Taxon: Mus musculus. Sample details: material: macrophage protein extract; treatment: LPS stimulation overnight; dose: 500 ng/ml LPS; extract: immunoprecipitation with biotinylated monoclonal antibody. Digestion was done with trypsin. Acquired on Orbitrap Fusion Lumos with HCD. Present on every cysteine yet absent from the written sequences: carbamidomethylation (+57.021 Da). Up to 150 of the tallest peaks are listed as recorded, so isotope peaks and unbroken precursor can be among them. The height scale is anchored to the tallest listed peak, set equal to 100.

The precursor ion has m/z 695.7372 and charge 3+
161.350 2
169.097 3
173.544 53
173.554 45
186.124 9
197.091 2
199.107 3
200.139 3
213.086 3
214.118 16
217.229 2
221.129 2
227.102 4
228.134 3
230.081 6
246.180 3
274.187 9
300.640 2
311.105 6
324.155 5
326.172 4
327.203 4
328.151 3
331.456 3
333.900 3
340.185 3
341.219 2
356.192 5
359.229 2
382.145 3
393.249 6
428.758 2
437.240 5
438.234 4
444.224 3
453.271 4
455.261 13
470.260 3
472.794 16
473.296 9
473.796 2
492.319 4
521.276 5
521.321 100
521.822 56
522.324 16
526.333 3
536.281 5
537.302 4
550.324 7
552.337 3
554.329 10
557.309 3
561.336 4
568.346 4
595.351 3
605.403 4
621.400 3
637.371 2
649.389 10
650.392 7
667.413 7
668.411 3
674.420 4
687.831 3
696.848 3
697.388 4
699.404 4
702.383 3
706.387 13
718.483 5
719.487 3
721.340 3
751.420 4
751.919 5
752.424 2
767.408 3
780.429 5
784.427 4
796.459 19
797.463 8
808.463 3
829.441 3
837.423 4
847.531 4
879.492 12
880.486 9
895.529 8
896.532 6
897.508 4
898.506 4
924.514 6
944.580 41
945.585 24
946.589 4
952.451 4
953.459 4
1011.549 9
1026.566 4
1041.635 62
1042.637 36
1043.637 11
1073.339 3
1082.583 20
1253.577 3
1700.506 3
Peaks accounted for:
- y2 +VK, 246.180
- y3 +F, 393.249
- y4 +V, 492.319
- y5 +L, 605.403
- y6 +I, 718.483
- y7 +E, 847.531
- y8 +P, 944.580
- y8++, 472.794
- y9 +P, 1041.635
- y9++, 521.321
- b2 +VN, 214.118
- b3 +I, 327.203
- b4 +Q, 455.261
- b5 +V, 554.329
- b6 +L, 667.413
- b7 +E, 796.459
- b8 +T, 897.508
- b2-NH3, 197.091
- b4-NH3, 438.234
- b5-NH3, 537.302
- b8-H2O, 879.492
- b9-H2O, 1026.566
- a2, 186.124
- a5, 526.333
- internal PE-CO, 199.107
- internal NI-CO, 200.139
- internal PE, 227.102
- internal NI, 228.134
- internal PPE, 324.155
- internal PEI, 340.185
- internal IQV, 341.219
- internal NIQ, 356.192
- internal PPEI, 437.240
- internal PEIL, 453.271
- internal QVLE, 470.260
- internal PPEIL, 550.324
- internal PEILV, 552.337
- internal PPEILV, 649.389
- internal PEILVF, 699.404
- y8++ isotope, 473.296
- y8++ 2nd isotope, 473.796
- y9++ isotope, 521.822
- y9++ 2nd isotope, 522.324
- internal PPEILV isotope, 650.392
- b6 isotope, 668.411
- y6 isotope, 719.487
- b7 isotope, 797.463
- b8 isotope, 898.506
- y8 isotope, 945.585
- y8 2nd isotope, 946.589
- y9 isotope, 1042.637
- y9 2nd isotope, 1043.637
Ranking:
1) VNIQVLETFPPEILVFVK (almost certain)
Modified residues: none; Theoretical neutral mass: 2084.1922 Da; Precursor mass error: -1.1 ppm; Bond coverage: 15 of 17; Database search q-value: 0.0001; Protein's organism: Mus musculus; Order taken from the database: V1-N2, V17-K18